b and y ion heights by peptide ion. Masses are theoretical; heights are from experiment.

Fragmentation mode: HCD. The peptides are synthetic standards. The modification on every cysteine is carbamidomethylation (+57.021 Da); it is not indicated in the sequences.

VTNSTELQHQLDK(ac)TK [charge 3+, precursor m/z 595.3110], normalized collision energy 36
(147.113,0.26) "y1"
(201.123,0.47) "b2"
(248.160,0.39) "y2"
(315.166,0.02) "b3"
(418.266,0.56) "y3"
(456.251,0.29) "y7(2+)"
(503.246,0.02) "b5"
(520.280,0.05) "y8(2+)"
(533.293,0.41) "y4"
(576.822,0.25) "y9(2+)"
(641.344,0.20) "y10(2+)"
(646.377,0.52) "y5"
(691.867,0.38) "y11(2+)"
(735.383,0.53) "y12(2+)"
(774.436,0.53) "y6"
(792.405,0.44) "y13(2+)"
(842.929,0.26) "y14(2+)"
(911.495,1.00) "y7"
(1039.553,0.26) "y8"
(1152.637,0.28) "y9"
(1281.680,0.12) "y10"
(1382.727,0.07) "y11"
(1469.759,0.04) "y12"

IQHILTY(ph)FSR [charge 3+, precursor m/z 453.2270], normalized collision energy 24
(175.119,0.07) "y1"
(205.113,0.08) "y3(2+)"
(242.150,0.06) "b2"
(246.650,0.04) "b4(2+)"
(262.151,0.29) "y2"
(303.192,0.10) "b5(2+)"
(326.628,0.03) "y4(2+)"
(353.716,0.08) "b6(2+)"
(377.152,0.97) "y5(2+)"
(379.209,0.54) "b3"
(409.219,0.64) "y3"
(433.694,0.29) "y6(2+)"
(475.231,0.04) "b7(2+)"
(490.236,0.02) "y7(2+)"
(492.293,0.60) "b4"
(558.766,0.29) "y8(2+)"
(605.377,0.28) "b5"
(622.795,0.31) "y9(2+)"
(652.249,0.79) "y4"
(706.425,0.07) "b6"
(753.297,1.00) "y5"
(866.381,0.26) "y6"
(949.454,0.04) "b7"
(979.465,0.12) "y7"

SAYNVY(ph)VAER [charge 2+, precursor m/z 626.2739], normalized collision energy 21
(159.076,0.07) "b2"
(175.119,0.04) "y1"
(304.162,0.08) "y2"
(322.140,0.17) "b3"
(375.199,0.08) "y3"
(436.183,0.14) "b4"
(465.708,0.08) "y7(2+)"
(474.267,0.12) "y4"
(535.251,0.22) "b5"
(547.239,1.00) "y8(2+)"
(582.758,0.04) "y9(2+)"
(717.297,0.75) "y5"
(778.281,0.04) "b6"
(816.365,0.31) "y6"
(877.349,0.03) "b7"
(930.408,0.44) "y7"
(948.386,0.04) "b8"
(1077.429,0.02) "b9"
(1093.471,0.09) "y8"